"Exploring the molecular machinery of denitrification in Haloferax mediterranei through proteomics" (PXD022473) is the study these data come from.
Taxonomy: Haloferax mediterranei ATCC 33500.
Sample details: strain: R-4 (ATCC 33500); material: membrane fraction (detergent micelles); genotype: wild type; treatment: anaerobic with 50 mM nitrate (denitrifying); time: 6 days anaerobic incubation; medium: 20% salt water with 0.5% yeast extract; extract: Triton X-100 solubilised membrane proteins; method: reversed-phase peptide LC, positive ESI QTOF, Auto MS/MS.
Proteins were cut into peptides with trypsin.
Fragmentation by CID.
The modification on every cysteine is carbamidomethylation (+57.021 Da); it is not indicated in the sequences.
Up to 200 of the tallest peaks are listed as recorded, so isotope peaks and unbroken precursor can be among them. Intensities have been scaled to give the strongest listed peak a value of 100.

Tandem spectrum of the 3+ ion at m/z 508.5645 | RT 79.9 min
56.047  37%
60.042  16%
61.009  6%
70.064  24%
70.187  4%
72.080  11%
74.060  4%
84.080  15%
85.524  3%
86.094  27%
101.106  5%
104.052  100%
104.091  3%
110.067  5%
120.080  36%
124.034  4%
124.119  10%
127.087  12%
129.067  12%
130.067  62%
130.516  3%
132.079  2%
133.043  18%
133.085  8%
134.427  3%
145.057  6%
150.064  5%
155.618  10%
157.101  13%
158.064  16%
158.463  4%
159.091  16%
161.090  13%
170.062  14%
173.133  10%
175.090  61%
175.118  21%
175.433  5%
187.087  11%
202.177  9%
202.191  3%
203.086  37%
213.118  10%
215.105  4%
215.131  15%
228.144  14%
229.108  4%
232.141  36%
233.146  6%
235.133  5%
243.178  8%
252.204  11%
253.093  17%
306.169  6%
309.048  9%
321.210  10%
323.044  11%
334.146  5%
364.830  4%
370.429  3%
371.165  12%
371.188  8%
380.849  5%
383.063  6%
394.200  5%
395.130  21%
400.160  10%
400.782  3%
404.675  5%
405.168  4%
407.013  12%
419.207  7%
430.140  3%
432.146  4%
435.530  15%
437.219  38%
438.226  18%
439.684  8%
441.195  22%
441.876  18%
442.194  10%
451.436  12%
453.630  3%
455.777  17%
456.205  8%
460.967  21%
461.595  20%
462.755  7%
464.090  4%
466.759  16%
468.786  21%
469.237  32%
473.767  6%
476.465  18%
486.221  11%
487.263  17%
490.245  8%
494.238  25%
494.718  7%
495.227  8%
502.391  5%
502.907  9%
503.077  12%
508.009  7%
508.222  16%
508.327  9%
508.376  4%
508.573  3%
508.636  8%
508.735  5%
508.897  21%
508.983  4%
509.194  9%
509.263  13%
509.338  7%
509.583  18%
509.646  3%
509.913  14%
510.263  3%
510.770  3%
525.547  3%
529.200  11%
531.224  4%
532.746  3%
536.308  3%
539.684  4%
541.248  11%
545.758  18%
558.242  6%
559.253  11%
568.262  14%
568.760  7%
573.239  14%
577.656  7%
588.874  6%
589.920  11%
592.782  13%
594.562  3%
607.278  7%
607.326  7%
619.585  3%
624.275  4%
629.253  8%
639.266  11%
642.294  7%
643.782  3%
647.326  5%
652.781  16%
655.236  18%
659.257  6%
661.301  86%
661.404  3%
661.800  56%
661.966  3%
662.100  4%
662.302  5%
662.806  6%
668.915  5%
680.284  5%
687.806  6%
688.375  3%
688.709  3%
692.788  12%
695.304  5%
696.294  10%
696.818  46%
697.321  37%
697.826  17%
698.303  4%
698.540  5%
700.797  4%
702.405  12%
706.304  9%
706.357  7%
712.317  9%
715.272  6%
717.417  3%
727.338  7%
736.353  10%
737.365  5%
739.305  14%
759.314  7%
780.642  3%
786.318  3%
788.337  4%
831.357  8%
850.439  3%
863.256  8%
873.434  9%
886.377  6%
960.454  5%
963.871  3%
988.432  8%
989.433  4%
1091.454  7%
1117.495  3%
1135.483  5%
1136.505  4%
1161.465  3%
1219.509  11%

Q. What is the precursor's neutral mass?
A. (m/z − 1.00728) × 3 = 1522.672 Da.

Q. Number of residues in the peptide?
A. Residue count: 12.

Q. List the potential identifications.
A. {"MAWFDHELFDGR": "high"}

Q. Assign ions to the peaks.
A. y1 = 175.118, y2 = 232.141, y4 = 494.238, y5 = 607.326, y6 = 736.353, y7 = 873.434, y7++ = 437.219, y8 = 988.432, y8++ = 494.718, y9++ = 568.262, y10++ = 661.301, y11++ = 696.818, b2 = 203.086, y8-NH3++ = 486.221, y9-H2O = 1117.495, y9-H2O++ = 559.253, y10-NH3++ = 652.781, y11-H2O++ = 687.806, a2 = 175.090, internal FDH = 400.160, L/I immonium = 86.094, M immonium = 104.052, F immonium = 120.080, W immonium = 159.091, y2 isotope = 233.146, y9++ isotope = 568.760, y10++ isotope = 661.800, y10++ 2nd isotope = 662.302, y10++ 3rd isotope = 662.806, y11++ isotope = 697.321, y11++ 2nd isotope = 697.826, y8 isotope = 989.433